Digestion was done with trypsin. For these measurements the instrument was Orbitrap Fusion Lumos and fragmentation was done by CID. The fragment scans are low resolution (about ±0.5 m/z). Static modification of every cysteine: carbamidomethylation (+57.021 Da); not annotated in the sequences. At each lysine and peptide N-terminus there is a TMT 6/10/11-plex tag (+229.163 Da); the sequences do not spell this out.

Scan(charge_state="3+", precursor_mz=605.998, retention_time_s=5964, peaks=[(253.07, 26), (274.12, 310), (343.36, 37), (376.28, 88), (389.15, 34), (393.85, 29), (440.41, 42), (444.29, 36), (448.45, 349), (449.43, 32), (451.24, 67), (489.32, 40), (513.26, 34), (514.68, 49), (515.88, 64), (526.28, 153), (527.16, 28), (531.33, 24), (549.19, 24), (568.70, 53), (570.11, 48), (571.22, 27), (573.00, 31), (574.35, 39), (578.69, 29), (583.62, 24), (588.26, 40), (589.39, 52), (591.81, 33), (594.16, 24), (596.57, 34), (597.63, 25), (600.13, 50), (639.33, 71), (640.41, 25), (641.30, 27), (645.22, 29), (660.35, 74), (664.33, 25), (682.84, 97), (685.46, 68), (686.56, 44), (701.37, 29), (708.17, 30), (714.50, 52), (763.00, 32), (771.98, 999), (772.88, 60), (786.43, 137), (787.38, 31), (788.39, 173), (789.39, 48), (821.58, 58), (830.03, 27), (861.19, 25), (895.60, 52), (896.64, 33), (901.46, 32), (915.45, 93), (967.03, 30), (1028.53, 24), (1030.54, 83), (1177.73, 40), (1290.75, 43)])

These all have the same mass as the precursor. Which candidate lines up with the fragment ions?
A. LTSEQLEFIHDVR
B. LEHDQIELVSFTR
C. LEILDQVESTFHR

Choice A, LTSEQLEFIHDVR.

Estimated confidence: 99%
Peak assignments:
mz,ion
274.12,y2 +VR
389.15,y3 +D
526.28,y4 +H
639.33,y5 +I
786.43,y6 +F
393.85,y6^2
915.45,y7 +E
1028.53,y8 +L
578.69,y9^2 +Q
343.36,b1 +L
444.29,b2 +T
531.33,b3 +S
660.35,b4 +E
788.39,b5 +Q
901.46,b6 +L
451.24,b6^2
1030.54,b7 +E
515.88,b7^2
1177.73,b8 +F
589.39,b8^2
1290.75,b9 +I
714.50,b10^2 +H
771.98,b11^2 +D
821.58,b12^2 +V
513.26,b3-H2O
527.16,y4 M+1
640.41,y5 M+1
787.38,y6 M+1
789.39,b5 M+1